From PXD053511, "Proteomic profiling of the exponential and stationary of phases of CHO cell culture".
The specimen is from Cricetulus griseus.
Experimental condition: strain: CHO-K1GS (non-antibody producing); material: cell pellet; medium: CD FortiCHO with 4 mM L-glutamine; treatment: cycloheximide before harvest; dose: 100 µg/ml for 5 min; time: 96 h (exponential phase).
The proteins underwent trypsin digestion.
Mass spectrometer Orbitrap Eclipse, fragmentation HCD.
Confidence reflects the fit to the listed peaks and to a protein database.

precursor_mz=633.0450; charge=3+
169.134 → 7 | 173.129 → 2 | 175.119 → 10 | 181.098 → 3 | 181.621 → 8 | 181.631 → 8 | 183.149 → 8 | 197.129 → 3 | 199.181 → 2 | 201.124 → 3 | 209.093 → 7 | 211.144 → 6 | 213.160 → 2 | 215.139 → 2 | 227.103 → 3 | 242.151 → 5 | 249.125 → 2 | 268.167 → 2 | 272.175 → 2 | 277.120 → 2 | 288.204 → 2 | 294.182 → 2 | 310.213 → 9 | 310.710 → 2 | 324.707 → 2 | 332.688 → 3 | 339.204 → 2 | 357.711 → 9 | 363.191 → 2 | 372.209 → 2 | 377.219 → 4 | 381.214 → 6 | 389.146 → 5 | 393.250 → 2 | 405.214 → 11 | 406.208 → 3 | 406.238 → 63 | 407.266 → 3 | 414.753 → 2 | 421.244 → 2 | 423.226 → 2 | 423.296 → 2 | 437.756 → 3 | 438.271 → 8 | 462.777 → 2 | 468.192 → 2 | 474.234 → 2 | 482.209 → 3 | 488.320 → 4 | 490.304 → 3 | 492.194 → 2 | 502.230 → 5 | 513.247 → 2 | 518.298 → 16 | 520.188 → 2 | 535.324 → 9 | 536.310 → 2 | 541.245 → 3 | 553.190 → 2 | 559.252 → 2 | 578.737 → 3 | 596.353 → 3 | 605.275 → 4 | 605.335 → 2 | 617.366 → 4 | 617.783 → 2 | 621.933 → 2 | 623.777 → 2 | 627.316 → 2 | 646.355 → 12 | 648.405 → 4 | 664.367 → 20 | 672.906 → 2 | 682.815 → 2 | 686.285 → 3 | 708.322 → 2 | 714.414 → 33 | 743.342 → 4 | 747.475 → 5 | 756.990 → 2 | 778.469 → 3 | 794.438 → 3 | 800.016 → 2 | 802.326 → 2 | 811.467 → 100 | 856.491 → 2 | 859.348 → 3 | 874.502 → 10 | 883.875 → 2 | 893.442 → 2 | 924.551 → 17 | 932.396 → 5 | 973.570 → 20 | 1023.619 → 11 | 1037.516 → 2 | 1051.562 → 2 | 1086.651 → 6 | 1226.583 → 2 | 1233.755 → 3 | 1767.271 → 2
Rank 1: EPPVLQPLVLPPELSIR, 99%
Mods: none | Elemental formula: C89H149N21O24 | Calculated mass: 1896.1084 Da | Precursor error: +2.5 ppm | Bonds covered: 12 of 16 | Precursor neutral mass: 1896.113 Da | Residues whose order the peaks leave open: E1-P2, P3-V4, P7-L8, L14-S15
Assigned peaks:
mz,ion
175.119,y1+
288.204,y2+
488.320,y4+
617.366,y5+
714.414,y6+
357.711,y6++
811.467,y7+
406.238,y7++
924.551,y8+
462.777,y8++
1023.619,y9+
1233.755,y11+
227.103,b2+
423.226,b4+
536.310,b5+
664.367,b6+
874.502,b8+
973.570,b9+
1086.651,b10+
794.438,y7-NH3+
672.906,y12-NH3++
209.093,b2-H2O+
405.214,b4-H2O+
518.298,b5-H2O+
646.355,b6-H2O+
856.491,b8-H2O+
169.134,internal PV-CO
173.129,internal LS-CO
183.149,internal PL-CO
197.129,internal PV
201.124,internal LS
211.144,internal PL
213.160,internal VL
242.151,internal LQ
294.182,internal PPV
310.213,internal PVL
339.204,internal LQP
407.266,internal PPVL
423.296,internal PLVL
438.271,internal PVLQ
535.324,internal PPVLQ
648.405,internal PVLQPL